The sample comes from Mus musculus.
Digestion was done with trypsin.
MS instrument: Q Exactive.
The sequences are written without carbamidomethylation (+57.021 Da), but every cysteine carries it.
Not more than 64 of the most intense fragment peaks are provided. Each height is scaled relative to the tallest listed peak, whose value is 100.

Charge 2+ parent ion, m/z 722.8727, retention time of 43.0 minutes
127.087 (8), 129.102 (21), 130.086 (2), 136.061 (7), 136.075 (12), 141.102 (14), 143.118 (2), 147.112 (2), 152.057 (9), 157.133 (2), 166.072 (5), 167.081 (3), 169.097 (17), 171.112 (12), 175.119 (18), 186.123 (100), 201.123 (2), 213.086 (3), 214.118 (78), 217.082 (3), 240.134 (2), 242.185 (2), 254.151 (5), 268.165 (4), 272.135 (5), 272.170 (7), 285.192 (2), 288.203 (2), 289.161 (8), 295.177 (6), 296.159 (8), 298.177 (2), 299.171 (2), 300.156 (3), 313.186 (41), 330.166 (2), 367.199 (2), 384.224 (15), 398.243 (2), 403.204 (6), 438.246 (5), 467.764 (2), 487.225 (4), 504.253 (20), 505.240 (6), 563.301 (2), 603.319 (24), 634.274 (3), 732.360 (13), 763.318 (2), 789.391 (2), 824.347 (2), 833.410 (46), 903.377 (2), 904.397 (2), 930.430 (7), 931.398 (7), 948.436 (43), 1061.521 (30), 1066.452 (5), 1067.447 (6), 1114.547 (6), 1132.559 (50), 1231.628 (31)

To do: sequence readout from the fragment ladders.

The neutral mass is 1443.731 Da for the 2+ precursor at m/z 722.8727.

From the C-terminus, the y series, with water plus one proton (19.018) as its origin:
y1 175.119: +156.101 = R
y2 289.161: +114.042 = N
y3 403.204: +114.043 = N
y4 504.253: +101.049 = T
y5 603.319: +99.066 = V
y6 732.360: +129.041 = E
y7 833.410: +101.050 = T
y8 948.436: +115.026 = D
y9 1061.521: +113.085 = L/I
y10 1132.559: +71.038 = A
y11 1231.628: +99.069 = V
Step from the final y ion to the whole peptide (MH+): 213.11 = a gap, perhaps G + R, or N + V

b ladder (N-terminus first), start = proton (1.007):
b2 214.118: +213.111 = a gap, perhaps G + R, or N + V
b3 313.186: +99.068 = V
b4 384.224: +71.038 = A

These steps get as far as [213.111 Da]VALDTEVTNNR, leaving the gaps open. Each L may be isoleucine.

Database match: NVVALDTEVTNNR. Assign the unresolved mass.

NV accounts for the 213.111 gap (calc. 213.111).
The whole peptide comes to 1443.732 Da, against 1443.731 measured.

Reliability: high, 99%
Assigned peaks: {"143.118": "internal VA-CO", "171.112": "internal VA", "175.119": "y1", "186.123": "a2", "201.123": "internal VT", "214.118": "b2", "217.082": "internal DT", "272.135": "y2-NH3", "285.192": "a3", "289.161": "y2", "295.177": "b3-H2O", "296.159": "b3-NH3", "300.156": "internal ALD", "313.186": "b3", "330.166": "internal LDT", "367.199": "b4-NH3", "384.224": "b4", "403.204": "y3", "487.225": "y4-NH3", "504.253": "y4", "603.319": "y5", "732.360": "y6", "833.410": "y7", "930.430": "y8-H2O", "948.436": "y8", "1061.521": "y9", "1114.547": "y10-H2O", "1132.559": "y10", "1231.628": "y11"}